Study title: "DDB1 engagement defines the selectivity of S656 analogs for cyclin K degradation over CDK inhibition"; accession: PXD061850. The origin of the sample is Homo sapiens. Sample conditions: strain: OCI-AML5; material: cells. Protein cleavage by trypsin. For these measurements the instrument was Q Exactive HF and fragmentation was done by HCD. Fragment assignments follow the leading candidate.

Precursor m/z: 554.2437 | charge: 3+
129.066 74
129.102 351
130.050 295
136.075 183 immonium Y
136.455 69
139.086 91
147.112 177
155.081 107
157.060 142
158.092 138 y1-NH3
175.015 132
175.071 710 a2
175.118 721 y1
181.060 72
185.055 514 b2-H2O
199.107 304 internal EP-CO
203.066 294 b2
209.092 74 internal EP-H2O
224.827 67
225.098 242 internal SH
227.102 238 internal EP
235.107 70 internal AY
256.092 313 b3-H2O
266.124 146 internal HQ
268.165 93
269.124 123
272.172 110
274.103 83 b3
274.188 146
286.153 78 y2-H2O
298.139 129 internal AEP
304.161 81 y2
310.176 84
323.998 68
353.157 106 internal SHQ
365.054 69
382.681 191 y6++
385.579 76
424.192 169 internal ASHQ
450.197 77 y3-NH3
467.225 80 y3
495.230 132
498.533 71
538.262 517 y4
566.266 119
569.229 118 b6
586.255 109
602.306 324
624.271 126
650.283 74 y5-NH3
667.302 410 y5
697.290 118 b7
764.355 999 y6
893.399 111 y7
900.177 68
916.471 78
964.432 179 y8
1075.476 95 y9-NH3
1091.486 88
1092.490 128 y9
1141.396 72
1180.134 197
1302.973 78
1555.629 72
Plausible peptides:
1) DSAASHQAEPEAYER [0.99]
PTMs: none; Elemental formula: C68H101N21O28; Theoretical neutral mass: 1659.7125 Da; Precursor error: -1.9 ppm; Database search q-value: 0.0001; Source protein: Inactive tyrosine-protein kinase PRAG1 (PRAG1, Q86YV5); Residues: 1106-1120; Taxon: Homo sapiens; Precursor neutral mass: 1659.709 Da; Order not shown by the fragments: D1-S2, A4-H6